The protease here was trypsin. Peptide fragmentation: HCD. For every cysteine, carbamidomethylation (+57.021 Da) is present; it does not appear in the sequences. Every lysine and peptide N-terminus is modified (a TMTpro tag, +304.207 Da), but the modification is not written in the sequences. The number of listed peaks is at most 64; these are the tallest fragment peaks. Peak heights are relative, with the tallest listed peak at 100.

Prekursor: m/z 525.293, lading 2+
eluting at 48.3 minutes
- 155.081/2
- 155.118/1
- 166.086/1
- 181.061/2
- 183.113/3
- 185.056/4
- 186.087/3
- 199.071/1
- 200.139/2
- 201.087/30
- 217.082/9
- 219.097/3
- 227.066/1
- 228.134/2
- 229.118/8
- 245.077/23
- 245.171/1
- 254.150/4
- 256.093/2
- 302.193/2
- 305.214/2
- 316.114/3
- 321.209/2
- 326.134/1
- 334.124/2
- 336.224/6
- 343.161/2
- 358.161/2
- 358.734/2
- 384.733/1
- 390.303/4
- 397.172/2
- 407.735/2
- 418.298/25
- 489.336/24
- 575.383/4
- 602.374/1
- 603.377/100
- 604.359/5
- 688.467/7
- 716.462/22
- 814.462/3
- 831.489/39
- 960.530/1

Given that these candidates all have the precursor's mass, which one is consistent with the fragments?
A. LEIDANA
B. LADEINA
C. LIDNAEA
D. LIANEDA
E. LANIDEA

Candidate E. The matched b and y ions number 2 for A, 4 for B, 4 for C, 4 for D and 8 for E.

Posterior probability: 99%
Ion assignments: 186.087 int(AN), 200.139 int(NI-CO), 201.087 y2-H2O, 217.082 int(DE-CO), 219.097 y2, 227.066 int(DE-H2O), 228.134 int(NI), 229.118 int(ID), 245.077 int(DE), 305.214 cleaved tag, 316.114 y3-H2O, 334.124 y3, 343.161 int(NID), 358.161 int(IDE), 390.303 a1, 418.298 b1, 489.336 b2, 575.383 a3, 603.377 b3, 688.467 a4, 716.462 b4, 814.462 b5-NH3, 831.489 b5, 960.530 b6